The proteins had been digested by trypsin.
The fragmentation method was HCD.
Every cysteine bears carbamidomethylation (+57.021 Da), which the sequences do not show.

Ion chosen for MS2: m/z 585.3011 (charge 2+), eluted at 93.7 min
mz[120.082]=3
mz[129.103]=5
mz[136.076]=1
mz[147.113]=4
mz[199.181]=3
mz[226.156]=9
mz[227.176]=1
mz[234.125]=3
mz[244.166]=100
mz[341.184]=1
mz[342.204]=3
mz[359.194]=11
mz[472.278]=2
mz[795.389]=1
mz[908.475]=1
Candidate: VFTEYGIDPK with an M+1 precursor (90%)
Mods: none | Calculated mass: 1167.5812 Da | Matched intensity: 92% | Backbone bonds with an ion: 4 of 9 | Precursor neutral mass: 1168.588 Da (M+1 peak)
Labelled peaks:
- y1, 147.113
- y2, 244.166
- y3, 359.194
- y4, 472.278
- y1-H2O, 129.103
- y2-H2O, 226.156
- y3-H2O, 341.184
- immonium F, 120.082
- immonium Y, 136.076